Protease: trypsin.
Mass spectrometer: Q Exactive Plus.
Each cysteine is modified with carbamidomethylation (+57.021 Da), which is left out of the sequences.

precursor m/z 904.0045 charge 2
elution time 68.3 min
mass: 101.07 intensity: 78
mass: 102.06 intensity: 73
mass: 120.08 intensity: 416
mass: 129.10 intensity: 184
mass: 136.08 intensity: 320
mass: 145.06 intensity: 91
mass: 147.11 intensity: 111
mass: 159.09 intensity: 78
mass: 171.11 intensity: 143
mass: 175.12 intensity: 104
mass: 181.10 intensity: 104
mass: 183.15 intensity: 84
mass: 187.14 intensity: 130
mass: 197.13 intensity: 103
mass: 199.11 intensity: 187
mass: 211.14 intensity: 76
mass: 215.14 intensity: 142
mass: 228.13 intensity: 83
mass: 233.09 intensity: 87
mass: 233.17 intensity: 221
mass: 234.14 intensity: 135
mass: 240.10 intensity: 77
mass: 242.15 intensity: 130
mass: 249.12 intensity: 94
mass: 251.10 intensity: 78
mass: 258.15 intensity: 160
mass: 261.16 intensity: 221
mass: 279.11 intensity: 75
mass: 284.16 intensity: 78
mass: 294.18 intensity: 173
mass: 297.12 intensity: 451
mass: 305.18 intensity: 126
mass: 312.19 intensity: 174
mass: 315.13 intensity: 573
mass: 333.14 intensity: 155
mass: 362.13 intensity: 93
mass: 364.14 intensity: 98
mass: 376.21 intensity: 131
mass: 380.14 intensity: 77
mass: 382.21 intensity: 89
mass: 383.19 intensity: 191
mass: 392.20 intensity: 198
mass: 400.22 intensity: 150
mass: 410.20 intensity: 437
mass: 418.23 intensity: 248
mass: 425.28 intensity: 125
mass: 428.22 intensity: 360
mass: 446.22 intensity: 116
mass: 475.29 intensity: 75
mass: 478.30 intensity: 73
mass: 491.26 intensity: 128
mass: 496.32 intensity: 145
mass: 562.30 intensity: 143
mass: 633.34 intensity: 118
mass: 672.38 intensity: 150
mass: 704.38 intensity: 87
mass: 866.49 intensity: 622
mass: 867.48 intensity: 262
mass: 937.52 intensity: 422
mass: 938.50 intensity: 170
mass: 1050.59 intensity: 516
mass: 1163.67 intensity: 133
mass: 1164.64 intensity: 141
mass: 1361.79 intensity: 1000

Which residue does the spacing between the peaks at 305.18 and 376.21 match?
Here the gap is 71.03, a match for alanine (A) with its residue mass of 71.04.

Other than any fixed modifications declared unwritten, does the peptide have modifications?
No, none.

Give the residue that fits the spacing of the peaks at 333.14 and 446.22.
Taking the difference yields 113.08, in agreement with leucine or isoleucine (L/I), residue mass 113.08.

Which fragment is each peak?
y1 +K	147.11
y2 +S	234.14
y3 +A	305.18
y4 +A	376.21
y5 +V	475.29
y8 +PFF	866.49
y9 +A	937.52
y10 +I	1050.59
y11 +I	1163.67
y13 +PT	1361.79
b2 +GS	145.06
b4 +ST	333.14
b5 +L	446.22
y1-H2O	129.10
y13-H2O^2+	672.38
b4-H2O	315.13
b5-H2O	428.22
int VA	171.11
int PT-H2O	181.10
int LP-CO	183.15
int TL-CO	187.14
int TL-H2O	197.13
int PT	199.11
int LP	211.14
int TL	215.14
int VAA	242.15
int TLP-H2O	294.18
int TLP	312.19
int PFF	392.20
int LPTI	425.28
int PFFVA	562.30
int PFFVAA	633.34
imm(F)	120.08

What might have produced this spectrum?
  GSSTLPTIIAPFFVAASK, probability 0.99

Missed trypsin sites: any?
None were missed.

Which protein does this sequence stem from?
(thale cress) hypothetical protein (At3g07640, A0A384LJJ6), residues 97 to 114 (other genes whose proteins hold it: 1).

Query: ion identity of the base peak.
The m/z 1361.79 peak is y13, meaning the last 13 residues (PTIIAPFFVAASK), charge 1+.